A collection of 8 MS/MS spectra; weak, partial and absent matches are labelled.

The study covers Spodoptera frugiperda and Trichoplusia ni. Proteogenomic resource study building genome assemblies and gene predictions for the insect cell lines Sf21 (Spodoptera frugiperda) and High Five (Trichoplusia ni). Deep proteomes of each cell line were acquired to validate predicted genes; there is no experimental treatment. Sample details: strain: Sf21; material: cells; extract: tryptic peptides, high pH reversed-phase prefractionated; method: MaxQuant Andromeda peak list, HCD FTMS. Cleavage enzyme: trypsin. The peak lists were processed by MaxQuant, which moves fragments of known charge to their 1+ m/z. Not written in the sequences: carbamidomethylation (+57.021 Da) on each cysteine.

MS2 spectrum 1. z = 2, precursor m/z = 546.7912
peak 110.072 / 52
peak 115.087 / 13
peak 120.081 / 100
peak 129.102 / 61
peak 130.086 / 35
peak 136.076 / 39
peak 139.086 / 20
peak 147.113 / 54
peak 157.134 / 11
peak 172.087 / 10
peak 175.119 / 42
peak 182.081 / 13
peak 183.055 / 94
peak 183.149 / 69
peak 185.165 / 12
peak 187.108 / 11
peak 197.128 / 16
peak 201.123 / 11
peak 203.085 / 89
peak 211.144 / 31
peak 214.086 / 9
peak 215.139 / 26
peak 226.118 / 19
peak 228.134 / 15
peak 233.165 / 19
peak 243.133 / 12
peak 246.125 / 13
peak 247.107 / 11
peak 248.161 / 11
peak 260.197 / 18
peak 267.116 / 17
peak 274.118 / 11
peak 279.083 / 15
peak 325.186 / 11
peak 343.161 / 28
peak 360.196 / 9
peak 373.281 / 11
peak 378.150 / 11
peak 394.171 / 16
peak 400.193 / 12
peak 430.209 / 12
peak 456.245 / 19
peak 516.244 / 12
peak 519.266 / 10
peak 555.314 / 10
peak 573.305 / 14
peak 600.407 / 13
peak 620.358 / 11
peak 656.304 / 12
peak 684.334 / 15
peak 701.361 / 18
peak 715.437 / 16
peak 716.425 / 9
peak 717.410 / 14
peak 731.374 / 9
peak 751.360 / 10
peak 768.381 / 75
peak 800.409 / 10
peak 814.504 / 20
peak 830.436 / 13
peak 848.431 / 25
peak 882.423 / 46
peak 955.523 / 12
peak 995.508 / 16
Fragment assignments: 129.102 -> y1-H2O+, 130.086 -> y1-NH3+, 147.113 -> y1+, 260.197 -> y2+, 279.083 -> b2+, 373.281 -> y3+, 378.150 -> b3+, 600.407 -> y5+, 656.304 -> b6-CH4SO+, 715.437 -> y6+, 814.504 -> y7+
Possible identities:
- M[Oxidation]MVDVQLIK (confidence 55%)
- MM[Oxidation]VDVQLIK (confidence 35%)

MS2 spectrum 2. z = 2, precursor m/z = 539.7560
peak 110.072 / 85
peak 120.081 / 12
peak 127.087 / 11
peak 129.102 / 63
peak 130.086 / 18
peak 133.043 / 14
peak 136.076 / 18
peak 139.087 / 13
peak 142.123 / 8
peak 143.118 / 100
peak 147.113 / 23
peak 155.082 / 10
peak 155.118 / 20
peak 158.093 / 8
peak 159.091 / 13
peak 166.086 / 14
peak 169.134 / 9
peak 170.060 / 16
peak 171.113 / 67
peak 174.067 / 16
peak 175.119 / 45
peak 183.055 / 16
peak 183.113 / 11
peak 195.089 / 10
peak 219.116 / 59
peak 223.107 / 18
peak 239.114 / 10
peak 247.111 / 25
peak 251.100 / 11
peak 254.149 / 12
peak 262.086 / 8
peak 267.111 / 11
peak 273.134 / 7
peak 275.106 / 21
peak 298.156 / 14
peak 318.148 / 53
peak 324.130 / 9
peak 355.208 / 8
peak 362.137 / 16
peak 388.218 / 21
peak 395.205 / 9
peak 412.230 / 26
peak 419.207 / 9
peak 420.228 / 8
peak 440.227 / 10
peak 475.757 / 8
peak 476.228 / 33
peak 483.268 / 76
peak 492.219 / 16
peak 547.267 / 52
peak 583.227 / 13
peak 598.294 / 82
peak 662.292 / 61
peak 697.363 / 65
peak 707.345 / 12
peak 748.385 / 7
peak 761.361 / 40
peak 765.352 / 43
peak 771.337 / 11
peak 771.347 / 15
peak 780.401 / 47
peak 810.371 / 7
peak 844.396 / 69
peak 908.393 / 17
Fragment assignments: 143.118 -> a2+, 158.093 -> y1-NH3+, 171.113 -> b2+, 175.119 -> y1+, 254.149 -> b3-CH4SO+, 318.148 -> b3+, 355.208 -> y3-CH4SO+, 362.137 -> int(M[Oxidation]VD), 412.230 -> y4-CH4SO+, 419.207 -> y3+, 476.228 -> y4+, 483.268 -> y5-CH4SO+, 547.267 -> y5+, 598.294 -> y6-CH4SO+, 662.292 -> y6+, 697.363 -> y7-CH4SO+, 761.361 -> y7+, 844.396 -> y8-CH4SO+, 908.393 -> y8+
Possible identities:
- AVM[Oxidation]VDAGPM[Oxidation]R (confidence 98%)
Error: +2.5 ppm
Intensity explained: 51%
Protein's organism: Spodoptera frugiperda
Order not fixed by the main ion series: A1-V2, P8-M9

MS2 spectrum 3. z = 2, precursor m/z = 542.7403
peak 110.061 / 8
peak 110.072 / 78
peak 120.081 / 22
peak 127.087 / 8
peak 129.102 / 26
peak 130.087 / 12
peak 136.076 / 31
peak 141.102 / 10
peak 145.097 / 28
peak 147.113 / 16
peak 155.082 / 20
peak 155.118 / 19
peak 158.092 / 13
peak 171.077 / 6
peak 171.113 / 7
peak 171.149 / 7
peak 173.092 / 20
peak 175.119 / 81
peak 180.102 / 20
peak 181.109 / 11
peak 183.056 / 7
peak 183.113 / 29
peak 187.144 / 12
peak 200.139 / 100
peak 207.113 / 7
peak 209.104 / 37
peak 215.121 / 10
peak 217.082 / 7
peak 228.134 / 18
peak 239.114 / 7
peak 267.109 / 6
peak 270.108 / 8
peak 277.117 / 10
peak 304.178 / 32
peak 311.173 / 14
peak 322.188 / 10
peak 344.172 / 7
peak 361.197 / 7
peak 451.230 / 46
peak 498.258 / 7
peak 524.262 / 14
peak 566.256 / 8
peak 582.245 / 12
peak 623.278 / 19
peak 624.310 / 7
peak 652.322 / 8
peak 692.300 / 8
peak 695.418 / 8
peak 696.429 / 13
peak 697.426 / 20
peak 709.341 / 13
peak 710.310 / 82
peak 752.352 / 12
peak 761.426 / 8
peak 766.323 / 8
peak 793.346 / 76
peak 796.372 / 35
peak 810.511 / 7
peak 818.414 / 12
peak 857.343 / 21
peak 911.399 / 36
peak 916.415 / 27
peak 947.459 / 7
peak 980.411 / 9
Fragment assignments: 120.081 -> imm F, 158.092 -> y1-NH3+, 175.119 -> y1+, 200.139 -> a2+, 228.134 -> b2+, 311.173 -> b3-CH4SO+, 451.230 -> y3+, 566.256 -> y4+, 623.278 -> y5+, 692.300 -> y6-H2O+, 710.310 -> y6+, 793.346 -> y7-CH4SO+, 857.343 -> y7+
Possible identities:
- NLM[Oxidation]SGDFER (confidence 99%)
Error: +0.5 ppm
Intensity explained: 39%
Order not fixed by the main ion series: N1-L2, F7-E8

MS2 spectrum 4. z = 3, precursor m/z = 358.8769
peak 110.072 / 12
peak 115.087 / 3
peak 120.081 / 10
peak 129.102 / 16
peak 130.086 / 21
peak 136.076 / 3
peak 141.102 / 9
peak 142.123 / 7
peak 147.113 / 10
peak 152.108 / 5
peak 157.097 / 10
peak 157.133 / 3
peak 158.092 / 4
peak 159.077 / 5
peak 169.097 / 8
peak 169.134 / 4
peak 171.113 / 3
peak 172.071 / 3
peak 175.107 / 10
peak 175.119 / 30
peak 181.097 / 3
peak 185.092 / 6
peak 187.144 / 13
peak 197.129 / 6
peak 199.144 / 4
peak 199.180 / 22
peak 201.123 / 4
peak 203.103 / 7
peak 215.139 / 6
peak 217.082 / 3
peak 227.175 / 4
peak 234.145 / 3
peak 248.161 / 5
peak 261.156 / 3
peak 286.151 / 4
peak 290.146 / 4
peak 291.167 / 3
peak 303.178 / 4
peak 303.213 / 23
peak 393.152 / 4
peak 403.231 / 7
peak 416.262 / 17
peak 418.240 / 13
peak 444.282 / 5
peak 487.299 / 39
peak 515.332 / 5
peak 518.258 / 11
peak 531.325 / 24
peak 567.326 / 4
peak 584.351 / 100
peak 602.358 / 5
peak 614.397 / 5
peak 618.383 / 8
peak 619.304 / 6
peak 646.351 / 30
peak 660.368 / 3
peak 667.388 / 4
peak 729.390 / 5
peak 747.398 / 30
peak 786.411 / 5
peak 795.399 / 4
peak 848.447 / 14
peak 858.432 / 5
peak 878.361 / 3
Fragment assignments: 129.102 -> y1-H2O+, 130.086 -> y1-NH3+, 147.113 -> y1+, 152.108 -> y2++, 199.180 -> a2+, 227.175 -> b2+, 303.213 -> y2+, 418.240 -> y3+, 531.325 -> y4+, 646.351 -> y5+, 729.390 -> y6-H2O+, 747.398 -> y6+, 848.447 -> y7+
Possible identities:
- ILTTDIDRK (confidence 99%)
Error: +0.7 ppm
Intensity explained: 33%
Order not fixed by the main ion series: none

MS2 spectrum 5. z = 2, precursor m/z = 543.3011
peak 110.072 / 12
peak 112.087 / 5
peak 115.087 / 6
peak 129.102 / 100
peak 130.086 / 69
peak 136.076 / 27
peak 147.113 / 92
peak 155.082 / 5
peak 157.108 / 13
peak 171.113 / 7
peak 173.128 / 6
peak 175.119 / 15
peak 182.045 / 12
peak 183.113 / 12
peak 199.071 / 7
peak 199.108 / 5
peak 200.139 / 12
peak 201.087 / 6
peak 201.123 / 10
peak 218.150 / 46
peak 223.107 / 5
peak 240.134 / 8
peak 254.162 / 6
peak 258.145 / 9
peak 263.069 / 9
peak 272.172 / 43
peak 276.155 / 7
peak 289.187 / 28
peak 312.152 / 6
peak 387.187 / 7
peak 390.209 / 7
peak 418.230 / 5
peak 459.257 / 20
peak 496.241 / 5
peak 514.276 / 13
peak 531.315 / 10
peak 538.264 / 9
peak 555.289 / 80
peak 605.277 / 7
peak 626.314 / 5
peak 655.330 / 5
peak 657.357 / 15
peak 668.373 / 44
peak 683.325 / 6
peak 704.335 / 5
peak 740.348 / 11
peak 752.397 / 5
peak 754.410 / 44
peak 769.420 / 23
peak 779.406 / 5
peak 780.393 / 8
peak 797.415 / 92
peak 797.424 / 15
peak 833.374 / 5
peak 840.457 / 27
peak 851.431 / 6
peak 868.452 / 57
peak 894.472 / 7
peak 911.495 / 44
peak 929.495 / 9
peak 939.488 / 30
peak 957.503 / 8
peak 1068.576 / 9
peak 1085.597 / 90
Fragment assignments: 112.087 -> imm R-NH3, 129.102 -> y1-H2O+, 130.086 -> y1-NH3+, 147.113 -> y1+, 200.139 -> y2-H2O+, 201.087 -> int(EA), 201.123 -> y2-NH3+, 218.150 -> y2+, 254.162 -> b2+, 289.187 -> y3+, 390.209 -> b7-H2O++, 418.230 -> y4+, 531.315 -> y5+, 538.264 -> b5-NH3+, 555.289 -> b5+, 668.373 -> b6+, 769.420 -> a7+, 779.406 -> b7-H2O+, 780.393 -> b7-NH3+, 797.415 -> b7+, 840.457 -> a8+, 851.431 -> b8-NH3+, 868.452 -> b8+, 911.495 -> a9+, 929.495 -> y9+, 939.488 -> b9+, 1085.597 -> p+
Possible identities:
- RPSVDIEAAK (confidence 99%)
Error: -0.0 ppm
Intensity explained: 70%
Protein's organism: Spodoptera frugiperda
Order not fixed by the main ion series: S3-D5

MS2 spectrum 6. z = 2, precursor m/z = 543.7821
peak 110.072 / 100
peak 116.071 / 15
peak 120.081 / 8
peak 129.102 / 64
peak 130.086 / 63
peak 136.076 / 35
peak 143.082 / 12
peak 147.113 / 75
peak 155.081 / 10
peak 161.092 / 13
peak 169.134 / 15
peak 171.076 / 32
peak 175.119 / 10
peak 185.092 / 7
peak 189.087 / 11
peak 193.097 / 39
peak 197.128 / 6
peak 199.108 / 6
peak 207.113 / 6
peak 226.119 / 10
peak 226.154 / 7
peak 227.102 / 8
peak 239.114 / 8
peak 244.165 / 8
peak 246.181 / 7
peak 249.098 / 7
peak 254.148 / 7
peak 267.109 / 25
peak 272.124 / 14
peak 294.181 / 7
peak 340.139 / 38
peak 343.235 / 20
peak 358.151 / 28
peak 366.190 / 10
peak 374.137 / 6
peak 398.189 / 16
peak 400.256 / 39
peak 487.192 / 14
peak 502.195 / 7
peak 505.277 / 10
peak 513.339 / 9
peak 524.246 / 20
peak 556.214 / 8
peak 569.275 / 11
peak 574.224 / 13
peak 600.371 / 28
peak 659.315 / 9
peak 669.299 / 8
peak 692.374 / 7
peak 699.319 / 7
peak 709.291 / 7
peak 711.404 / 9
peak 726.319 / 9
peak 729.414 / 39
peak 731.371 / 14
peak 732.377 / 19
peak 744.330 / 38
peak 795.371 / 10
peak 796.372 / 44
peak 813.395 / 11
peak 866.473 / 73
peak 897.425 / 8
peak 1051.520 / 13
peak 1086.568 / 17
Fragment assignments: 110.072 -> imm H, 129.102 -> y1-H2O+, 130.086 -> y1-NH3+, 136.076 -> imm Y, 147.113 -> y1+, 155.081 -> int(GP), 169.134 -> int(PV-CO), 193.097 -> a2+, 197.128 -> int(PV), 239.114 -> int(HE-CO), 246.181 -> y2+, 249.098 -> int(HE-H2O), 254.148 -> int(GPV), 267.109 -> int(HE), 340.139 -> b3-H2O+, 343.235 -> y3+, 358.151 -> b3+, 400.256 -> y4+, 487.192 -> b4+, 513.339 -> y5+, 556.214 -> b5-H2O+, 574.224 -> b5+, 600.371 -> y6+, 669.299 -> b6-H2O+, 711.404 -> y7-H2O+, 726.319 -> b7-H2O+, 729.414 -> y7+, 744.330 -> b7+, 866.473 -> y8+
Possible identities:
- GYHESIGPVK (confidence 99%)
Error: -0.8 ppm
Intensity explained: 66%
Order not fixed by the main ion series: G1-Y2

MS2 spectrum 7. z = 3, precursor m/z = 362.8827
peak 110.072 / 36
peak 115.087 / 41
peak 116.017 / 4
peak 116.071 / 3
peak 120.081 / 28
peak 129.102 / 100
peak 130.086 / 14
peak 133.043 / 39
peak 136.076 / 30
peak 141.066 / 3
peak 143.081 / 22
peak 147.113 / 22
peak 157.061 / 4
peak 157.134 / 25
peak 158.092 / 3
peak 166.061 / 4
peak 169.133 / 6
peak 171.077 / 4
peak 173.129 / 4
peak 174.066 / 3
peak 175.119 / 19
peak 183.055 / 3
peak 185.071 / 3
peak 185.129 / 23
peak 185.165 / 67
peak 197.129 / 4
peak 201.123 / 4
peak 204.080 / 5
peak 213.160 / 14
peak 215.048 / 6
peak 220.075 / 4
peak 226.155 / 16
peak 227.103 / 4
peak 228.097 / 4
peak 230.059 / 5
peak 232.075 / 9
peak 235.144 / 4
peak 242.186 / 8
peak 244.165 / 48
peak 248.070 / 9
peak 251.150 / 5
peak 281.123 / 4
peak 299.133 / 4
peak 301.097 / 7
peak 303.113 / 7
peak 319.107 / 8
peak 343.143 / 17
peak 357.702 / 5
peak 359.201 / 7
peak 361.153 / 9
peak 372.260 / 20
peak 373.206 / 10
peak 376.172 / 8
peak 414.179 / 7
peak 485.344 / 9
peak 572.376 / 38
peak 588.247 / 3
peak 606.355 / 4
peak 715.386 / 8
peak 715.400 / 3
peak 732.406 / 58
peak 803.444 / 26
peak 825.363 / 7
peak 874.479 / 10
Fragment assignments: 129.102 -> y1-H2O+, 130.086 -> y1-NH3+, 133.043 -> imm C(cam), 147.113 -> y1+, 185.165 -> a2+, 213.160 -> b2+, 226.155 -> y2-H2O+, 244.165 -> y2+, 301.097 -> int(ACS-H2O), 303.113 -> int(AAC), 319.107 -> int(ACS), 343.143 -> int(CSI-H2O), 357.702 -> y6-H2O++, 361.153 -> int(CSI), 372.260 -> y3+, 485.344 -> y4+, 572.376 -> y5+, 715.386 -> b7+, 732.406 -> y6+, 803.444 -> y7+, 874.479 -> y8+
Possible identities:
- VLAACSIKPK (confidence 99%)
Error: -0.4 ppm
Intensity explained: 58%
Order not fixed by the main ion series: V1-L2

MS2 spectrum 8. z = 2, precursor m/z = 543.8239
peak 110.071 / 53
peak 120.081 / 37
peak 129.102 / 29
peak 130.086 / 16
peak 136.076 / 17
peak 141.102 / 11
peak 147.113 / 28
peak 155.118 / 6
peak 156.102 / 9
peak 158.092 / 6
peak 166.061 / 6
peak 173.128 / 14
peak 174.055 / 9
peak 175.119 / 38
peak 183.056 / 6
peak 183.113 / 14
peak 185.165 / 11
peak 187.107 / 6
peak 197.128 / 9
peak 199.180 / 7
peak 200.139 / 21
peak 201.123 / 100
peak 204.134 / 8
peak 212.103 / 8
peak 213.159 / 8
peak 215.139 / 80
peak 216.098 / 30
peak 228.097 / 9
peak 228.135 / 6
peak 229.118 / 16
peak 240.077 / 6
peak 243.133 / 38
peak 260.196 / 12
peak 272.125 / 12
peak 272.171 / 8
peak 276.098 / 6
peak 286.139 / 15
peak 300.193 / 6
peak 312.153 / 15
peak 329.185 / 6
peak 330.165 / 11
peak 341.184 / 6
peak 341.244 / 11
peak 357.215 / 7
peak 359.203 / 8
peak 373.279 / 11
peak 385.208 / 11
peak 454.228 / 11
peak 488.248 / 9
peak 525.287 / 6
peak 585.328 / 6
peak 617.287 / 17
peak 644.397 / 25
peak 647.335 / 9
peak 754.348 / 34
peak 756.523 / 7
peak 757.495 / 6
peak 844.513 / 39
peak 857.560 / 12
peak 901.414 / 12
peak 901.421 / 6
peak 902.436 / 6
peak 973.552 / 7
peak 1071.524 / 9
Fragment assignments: 129.102 -> y1-H2O+, 130.086 -> y1-NH3+, 147.113 -> y1+, 215.139 -> a2+, 243.133 -> b2+, 260.196 -> y2+, 272.125 -> int(VGD), 286.139 -> int(GDL), 300.193 -> int(SLV), 312.153 -> b3-H2O+, 330.165 -> b3+, 357.215 -> int(SLVG), 373.279 -> y3+, 385.208 -> int(LVGD), 644.397 -> y6+, 844.513 -> y8+, 973.552 -> y9+
Possible identities:
- LESLVGDLIK (confidence 99%)
Error: +0.0 ppm
Intensity explained: 35%
Order not fixed by the main ion series: V5-D7